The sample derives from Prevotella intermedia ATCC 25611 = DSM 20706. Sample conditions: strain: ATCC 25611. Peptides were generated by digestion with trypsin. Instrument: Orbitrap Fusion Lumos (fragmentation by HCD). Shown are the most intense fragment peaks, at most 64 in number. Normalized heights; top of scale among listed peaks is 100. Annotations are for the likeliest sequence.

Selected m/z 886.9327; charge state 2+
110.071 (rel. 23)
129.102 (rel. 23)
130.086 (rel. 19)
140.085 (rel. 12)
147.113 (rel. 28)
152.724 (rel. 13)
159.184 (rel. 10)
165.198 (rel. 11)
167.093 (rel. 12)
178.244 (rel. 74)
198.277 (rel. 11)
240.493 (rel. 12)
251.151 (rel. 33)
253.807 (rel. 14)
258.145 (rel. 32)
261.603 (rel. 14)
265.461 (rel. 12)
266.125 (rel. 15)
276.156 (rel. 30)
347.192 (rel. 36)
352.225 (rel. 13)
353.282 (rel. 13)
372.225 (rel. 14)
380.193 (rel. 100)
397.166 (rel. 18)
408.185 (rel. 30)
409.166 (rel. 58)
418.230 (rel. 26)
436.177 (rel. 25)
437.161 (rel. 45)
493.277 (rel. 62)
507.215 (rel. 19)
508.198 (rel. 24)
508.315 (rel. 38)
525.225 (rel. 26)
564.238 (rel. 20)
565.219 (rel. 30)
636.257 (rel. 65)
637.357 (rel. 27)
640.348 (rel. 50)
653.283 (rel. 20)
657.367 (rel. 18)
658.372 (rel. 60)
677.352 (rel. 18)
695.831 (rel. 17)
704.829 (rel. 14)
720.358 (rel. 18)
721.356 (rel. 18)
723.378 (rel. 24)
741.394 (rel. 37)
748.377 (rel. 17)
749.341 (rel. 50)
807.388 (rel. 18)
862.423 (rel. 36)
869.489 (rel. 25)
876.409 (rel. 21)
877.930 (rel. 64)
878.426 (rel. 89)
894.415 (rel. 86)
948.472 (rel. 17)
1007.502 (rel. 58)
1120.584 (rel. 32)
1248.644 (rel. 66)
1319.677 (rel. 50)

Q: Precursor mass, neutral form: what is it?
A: Evaluating 2 × (m/z − 1.00728) gives 1771.851 Da.

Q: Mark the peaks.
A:
147.113 → y1 +K
276.156 → y2 +E
347.192 → y3 +A
418.230 → y4 +A
720.358 → y8
807.388 → y9 +S
894.415 → y10 +S
1007.502 → y11 +I
1120.584 → y12 +I
1248.644 → y14 +GA
1319.677 → y15 +A
525.225 → b5
653.283 → b7 +GA
129.102 → y1-H2O
130.086 → y1-NH3
258.145 → y2-H2O
876.409 → y10-H2O
748.377 → y17-H2O++
436.177 → b4-H2O
437.161 → b4-NH3
507.215 → b5-H2O
508.198 → b5-NH3
564.238 → b6-H2O
565.219 → b6-NH3
636.257 → b7-NH3
749.341 → b8-NH3
862.423 → b9-NH3
948.472 → b10-H2O
704.829 → b16-H2O++
877.930 → prec-H2O++
878.426 → prec-NH3++
266.125 → int. GHA
397.166 → int. MGHA
110.071 → immonium H

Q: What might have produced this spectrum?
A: QMGHAGAIISSGSGTAAEK (near certain)

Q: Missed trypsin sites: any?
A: No.

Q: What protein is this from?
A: Succinate--CoA ligase [ADP-forming] subunit alpha (sucD, A0A0H5B3L8), residues 244 to 262.

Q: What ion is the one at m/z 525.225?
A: The annotation at m/z 525.225 is b5, which stands for the first 5 residues (QMGHA), charge 1+.